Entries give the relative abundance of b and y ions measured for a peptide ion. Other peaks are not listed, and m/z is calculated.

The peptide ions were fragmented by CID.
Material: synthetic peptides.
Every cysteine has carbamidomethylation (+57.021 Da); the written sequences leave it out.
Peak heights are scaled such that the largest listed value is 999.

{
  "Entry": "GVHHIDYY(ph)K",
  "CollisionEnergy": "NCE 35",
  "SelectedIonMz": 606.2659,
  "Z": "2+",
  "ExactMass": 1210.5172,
  "mz": [216.111,294.156,330.167,390.142,391.162,411.698,431.215,459.691,528.221,533.213,544.299,553.206,577.755,659.326,668.233,781.317,822.389,918.376,1055.435,1065.419],
  "y": [40,180,20,110,10,10,110,130,999,80,210,440,60,250,230,350,90,519,20,130],
  "annotation": ["b4^2+","b3","b6^2+","y2","y5^2+","b7^2+","b4","y6^2+","y7^2+","b8^2+","b5","y3","y8^2+","b6","y4","y5","b7","y6","y7","b8"]
}

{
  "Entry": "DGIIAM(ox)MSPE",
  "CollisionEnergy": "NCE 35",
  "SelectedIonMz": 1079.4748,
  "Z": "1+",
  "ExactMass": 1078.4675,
  "mz": [332.145,463.186,470.261,610.221,617.296,681.258,748.337,794.342,835.369,932.422,964.448],
  "y": [10,20,20,50,90,70,240,30,999,120,20],
  "annotation": ["y3","y4","b5","y5","b6","y6","b7","y7","b8","b9","y9"]
}

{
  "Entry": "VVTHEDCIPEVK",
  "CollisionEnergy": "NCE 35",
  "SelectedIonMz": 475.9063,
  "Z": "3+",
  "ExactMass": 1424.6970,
  "mz": [147.113,199.144,236.642,246.181,341.164,373.199,375.224,421.179,472.277,585.361,590.769,614.287,663.822,681.320,745.391,841.351,954.435],
  "y": [20,80,70,250,10,20,50,70,10,30,30,999,160,20,10,150,50],
  "annotation": ["y1","b2","y4^2+","y2","b6^2+","y6^2+","y3","b7^2+","y4","y5","b10^2+","y10^2+","y11^2+","b6","y6","b7","b8"]
}

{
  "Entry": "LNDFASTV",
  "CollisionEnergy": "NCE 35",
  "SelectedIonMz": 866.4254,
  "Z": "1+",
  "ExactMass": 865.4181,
  "mz": [306.166,343.161,377.203,490.230,524.271,561.267,639.298,648.299,749.346,753.341],
  "y": [20,160,190,180,100,899,80,430,999,10],
  "annotation": ["y3","b3","y4","b4","y5","b5","y6","b6","b7","y7"]
}

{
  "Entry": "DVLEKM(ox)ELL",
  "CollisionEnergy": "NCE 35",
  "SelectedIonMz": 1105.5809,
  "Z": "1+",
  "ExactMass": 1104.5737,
  "mz": [328.187,457.229,521.264,585.324,649.359,732.360,778.401,861.402,891.486,974.486,990.554],
  "y": [20,100,20,100,120,150,110,300,140,999,170],
  "annotation": ["b3","b4","y4","b5","y5","b6","y6","b7","y7","b8","y8"]
}

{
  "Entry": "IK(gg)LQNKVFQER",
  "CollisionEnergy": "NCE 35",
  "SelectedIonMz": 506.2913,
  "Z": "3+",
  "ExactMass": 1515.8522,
  "mz": [175.119,216.614,290.148,299.190,304.162,339.682,356.229,403.730,420.259,432.220,460.751,469.313,524.780,543.327,579.289,581.322,597.372,607.356,671.878,678.357,702.391,711.415,806.452,839.510,920.495,938.578],
  "y": [50,10,30,20,30,50,220,70,70,190,280,480,60,80,979,999,50,20,60,450,639,80,30,70,30,10],
  "annotation": ["y1","y3^2+","y4^2+","b4^2+","y2","y5^2+","b2","y6^2+","b6^2+","y3","y7^2+","b3","y8^2+","b8^2+","y4","y9^2+","b4","b9^2+","b10^2+","y5","y10^2+","b5","y6","b6","y7","b7"]
}

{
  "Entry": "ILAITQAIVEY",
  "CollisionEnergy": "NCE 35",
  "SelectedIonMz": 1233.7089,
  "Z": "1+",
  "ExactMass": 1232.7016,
  "mz": [411.297,640.403,711.440,722.372,823.420,824.524,923.592,936.504,1007.541,1052.635,1120.625],
  "y": [20,60,330,60,160,519,899,20,30,999,10],
  "annotation": ["b4","b6","b7","y6","y7","b8","b9","y8","y9","b10","y10"]
}

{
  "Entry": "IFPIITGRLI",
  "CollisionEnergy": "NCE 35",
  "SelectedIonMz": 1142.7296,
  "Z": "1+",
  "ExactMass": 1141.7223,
  "mz": [358.213,458.309,471.297,559.356,584.381,672.440,685.428,742.450,785.524,882.577,898.551,1011.635,1029.646],
  "y": [10,20,40,30,40,40,20,20,20,140,639,220,999],
  "annotation": ["b3","y4","b4","y5","b5","y6","b6","b7","y7","y8","b8","b9","y9"]
}

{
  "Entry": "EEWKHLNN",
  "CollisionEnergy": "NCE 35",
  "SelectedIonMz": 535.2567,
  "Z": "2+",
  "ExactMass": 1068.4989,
  "mz": [247.104,406.214,469.230,470.735,497.247,625.342,811.421,823.410],
  "y": [250,500,999,125,250,250,500,375],
  "annotation": ["y2","y6^2+","b7^2+","y7^2+","y4","y5","y6","b6"]
}

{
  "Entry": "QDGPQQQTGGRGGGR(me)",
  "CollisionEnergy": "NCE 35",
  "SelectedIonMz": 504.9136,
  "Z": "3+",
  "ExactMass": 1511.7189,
  "mz": [244.093,287.164,315.675,366.199,398.167,430.228,494.258,558.287,577.271,605.782,606.813,635.324,692.837],
  "y": [53,53,316,421,105,789,999,53,53,53,105,421,53],
  "annotation": ["b2","y6^2+","y7^2+","y8^2+","b4","y9^2+","y10^2+","y11^2+","b11^2+","b12^2+","y12^2+","y13^2+","y14^2+"]
}